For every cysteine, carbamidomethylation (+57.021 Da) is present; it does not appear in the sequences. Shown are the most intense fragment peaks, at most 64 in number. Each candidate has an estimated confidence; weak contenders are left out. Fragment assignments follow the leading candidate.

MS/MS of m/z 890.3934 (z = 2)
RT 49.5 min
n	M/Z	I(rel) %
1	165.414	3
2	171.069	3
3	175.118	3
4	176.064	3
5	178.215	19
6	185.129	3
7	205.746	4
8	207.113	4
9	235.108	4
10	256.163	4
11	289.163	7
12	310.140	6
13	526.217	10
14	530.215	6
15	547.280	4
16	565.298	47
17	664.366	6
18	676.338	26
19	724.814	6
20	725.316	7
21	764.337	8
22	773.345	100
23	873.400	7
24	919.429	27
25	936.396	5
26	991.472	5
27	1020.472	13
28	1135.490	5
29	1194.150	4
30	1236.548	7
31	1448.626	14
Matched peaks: y1 +R (175.118) | y2 +N (289.163) | y8 (919.429) | y9 +T (1020.472) | y10 +D (1135.490) | y11 +T (1236.548) | y13 +PD (1448.626) | y13++ (724.814) | y14++ +P (773.345) | b2 +AY (235.108) | y4-NH3 (530.215) | y14-H2O++ (764.337) | a2 (207.113) | int PPD (310.140) | int PPDTD (526.217) | y13++ isotope (725.316)
Best hit: AYPPDTDTPGFAEENR, high, 99%
Formula: C77H110N20O29 | Monoisotopic mass: 1778.7748 Da | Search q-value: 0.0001 | Source protein: 3-ketodihydrosphingosine reductase (KDSR, Q06136) | Termini: one end was not made by the enzyme | Stretches of unproven order: A1-Y2, P4-D5, P9-E14

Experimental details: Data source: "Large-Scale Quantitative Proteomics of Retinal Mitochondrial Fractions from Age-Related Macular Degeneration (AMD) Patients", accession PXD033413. Sample origin: Homo sapiens. Proteolysis was carried out with trypsin. The mass spectrometer was Orbitrap Fusion Lumos.